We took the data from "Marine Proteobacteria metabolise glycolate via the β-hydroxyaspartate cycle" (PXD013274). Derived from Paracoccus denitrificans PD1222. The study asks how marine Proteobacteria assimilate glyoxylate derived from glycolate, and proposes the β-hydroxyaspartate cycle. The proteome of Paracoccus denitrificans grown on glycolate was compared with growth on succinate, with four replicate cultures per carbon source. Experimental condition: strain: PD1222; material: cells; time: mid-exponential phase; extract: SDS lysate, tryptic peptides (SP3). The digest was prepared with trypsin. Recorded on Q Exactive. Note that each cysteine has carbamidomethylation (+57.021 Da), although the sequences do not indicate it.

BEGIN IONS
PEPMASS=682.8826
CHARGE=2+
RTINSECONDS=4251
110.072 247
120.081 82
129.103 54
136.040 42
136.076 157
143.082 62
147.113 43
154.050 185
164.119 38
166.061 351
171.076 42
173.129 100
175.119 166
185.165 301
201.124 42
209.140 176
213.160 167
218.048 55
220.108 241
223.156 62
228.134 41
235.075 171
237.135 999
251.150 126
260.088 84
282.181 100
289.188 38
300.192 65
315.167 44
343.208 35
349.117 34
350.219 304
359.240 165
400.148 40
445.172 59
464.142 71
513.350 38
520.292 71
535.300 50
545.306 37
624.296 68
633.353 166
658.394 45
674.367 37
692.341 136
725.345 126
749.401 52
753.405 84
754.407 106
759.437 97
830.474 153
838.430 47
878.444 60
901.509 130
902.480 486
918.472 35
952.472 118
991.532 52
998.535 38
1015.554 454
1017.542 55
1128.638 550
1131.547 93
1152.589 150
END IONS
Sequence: VHLNAATLADALR, 0.90
PTMs: none
Theoretical neutral mass: 1363.7572 Da
Precursor error: -4.8 ppm
Bonds covered: 10 of 12
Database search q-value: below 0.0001
Organism: Paracoccus denitrificans
Neutral mass: 1363.751 Da
Peaks accounted for: 237.135: b2 | 1128.638: y11 | 1015.554: y10 | 350.219: b3 | 110.072: imm(H) | 209.140: a2 | 175.119: y1 | 633.353: y12^2 | 359.240: y3 | 830.474: y8 | 901.509: y9 | 251.150: internal HL | 759.437: y7 | 223.156: internal HL-CO | 143.082: internal AA | 535.300: b5 | 658.394: y6 | 228.134: internal LN | 998.535: y10-NH3 | 545.306: y5 | 674.367: precursor-NH3^2
Looks chimeric with: SM[Oxidation]NDPLGDMLTR, charge 2, m/z 683.31; its peaks: 235.075: b2 | 349.117: b3 | 464.142: b4 | 520.292: y4 | 692.341: y6 | 902.480: y8 | 1131.547: y10